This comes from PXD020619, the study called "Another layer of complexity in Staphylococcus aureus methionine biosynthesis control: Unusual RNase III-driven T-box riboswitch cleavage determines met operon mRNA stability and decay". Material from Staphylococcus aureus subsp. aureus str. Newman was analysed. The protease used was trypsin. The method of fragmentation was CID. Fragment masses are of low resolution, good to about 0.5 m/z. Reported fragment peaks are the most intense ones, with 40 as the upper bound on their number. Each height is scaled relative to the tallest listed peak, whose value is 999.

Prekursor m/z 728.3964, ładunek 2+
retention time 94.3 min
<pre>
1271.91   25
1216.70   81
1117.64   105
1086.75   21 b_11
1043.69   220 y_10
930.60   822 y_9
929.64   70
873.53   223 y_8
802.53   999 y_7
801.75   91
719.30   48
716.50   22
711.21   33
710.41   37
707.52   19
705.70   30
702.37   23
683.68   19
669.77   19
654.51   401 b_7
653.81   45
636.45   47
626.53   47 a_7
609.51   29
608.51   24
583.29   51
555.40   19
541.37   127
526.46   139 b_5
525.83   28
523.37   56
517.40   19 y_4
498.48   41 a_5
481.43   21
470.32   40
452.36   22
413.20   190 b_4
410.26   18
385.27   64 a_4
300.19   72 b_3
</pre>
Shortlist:
1. AIDIIGAPSTFGQR[+10.0083] (0.99)
Modified residues: a heavy SILAC label on R14; Precursor error: +1.8 ppm; Matched intensity: 74%; Backbone bonds with an ion: 7 of 13; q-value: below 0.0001; Protein match: Arginase (arg, P60087); Protein positions: 6-19; Species: Staphylococcus aureus; Precursor neutral mass: 1454.778 Da; Stretches of unproven order: A1-D3, P8-T10, G12-R14